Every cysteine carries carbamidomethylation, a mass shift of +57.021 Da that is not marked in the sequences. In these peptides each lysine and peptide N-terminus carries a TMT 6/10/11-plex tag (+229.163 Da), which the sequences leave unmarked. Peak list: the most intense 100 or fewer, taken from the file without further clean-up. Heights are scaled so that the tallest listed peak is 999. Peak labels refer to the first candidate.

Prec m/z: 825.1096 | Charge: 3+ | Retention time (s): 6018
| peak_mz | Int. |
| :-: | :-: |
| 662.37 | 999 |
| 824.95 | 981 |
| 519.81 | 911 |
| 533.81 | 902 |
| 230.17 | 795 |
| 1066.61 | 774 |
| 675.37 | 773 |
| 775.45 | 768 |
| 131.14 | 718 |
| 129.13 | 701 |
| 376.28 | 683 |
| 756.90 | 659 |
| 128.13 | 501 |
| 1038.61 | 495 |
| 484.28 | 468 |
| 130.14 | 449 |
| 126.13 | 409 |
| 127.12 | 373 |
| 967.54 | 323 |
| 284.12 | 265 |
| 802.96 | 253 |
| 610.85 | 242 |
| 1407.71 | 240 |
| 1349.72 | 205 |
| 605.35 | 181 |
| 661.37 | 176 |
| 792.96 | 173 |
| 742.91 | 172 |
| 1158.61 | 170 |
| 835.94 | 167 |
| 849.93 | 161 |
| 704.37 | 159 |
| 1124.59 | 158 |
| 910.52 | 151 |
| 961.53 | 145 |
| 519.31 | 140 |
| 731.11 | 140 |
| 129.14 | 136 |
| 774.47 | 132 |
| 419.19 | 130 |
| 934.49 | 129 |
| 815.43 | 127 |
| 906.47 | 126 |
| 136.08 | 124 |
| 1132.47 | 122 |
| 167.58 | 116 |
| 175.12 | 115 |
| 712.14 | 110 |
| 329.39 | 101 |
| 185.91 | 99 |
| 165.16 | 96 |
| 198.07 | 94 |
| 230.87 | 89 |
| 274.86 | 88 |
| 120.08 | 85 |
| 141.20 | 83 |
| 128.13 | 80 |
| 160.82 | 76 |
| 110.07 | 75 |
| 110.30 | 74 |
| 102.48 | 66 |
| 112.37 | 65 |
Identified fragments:
y_1	376.28
y_3	605.35
y_4	662.37
y_5	775.45
y_6	961.53
y_7	1124.59
y_10	1407.71
b_3	910.52
b_4	967.54
b_4 2+	484.28
b_5	1066.61
b_5 2+	533.81
b_7 2+	610.85
b_8	1349.72
b_8 2+	675.37
b_9 2+	756.90
b_10 2+	849.93
b_11 2+	906.47
a_5	1038.61
int(PGE)	284.12
immonium Y	136.08
intact tag	230.17
reporter	126.13
reporter	127.12
reporter	128.13
reporter	128.13
reporter	129.13
reporter	129.14
reporter	130.14
reporter	131.14
Sequences that fit:
  KYCGVPGEYWLGNDK - 99%
Modified residues: only the fixed ones; Monoisotopic mass: 2472.3080 Da; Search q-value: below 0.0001; Source protein: Fibrinogen beta chain (FGB, A0ABI7Z0Z5); Protein positions: 354-368; Measured neutral mass: 2472.307 Da

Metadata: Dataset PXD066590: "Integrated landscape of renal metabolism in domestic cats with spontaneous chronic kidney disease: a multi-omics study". The sample comes from Felis catus. Experimental condition: material: kidney medulla. The protease here was trypsin. MS/MS acquired on Orbitrap Fusion Lumos.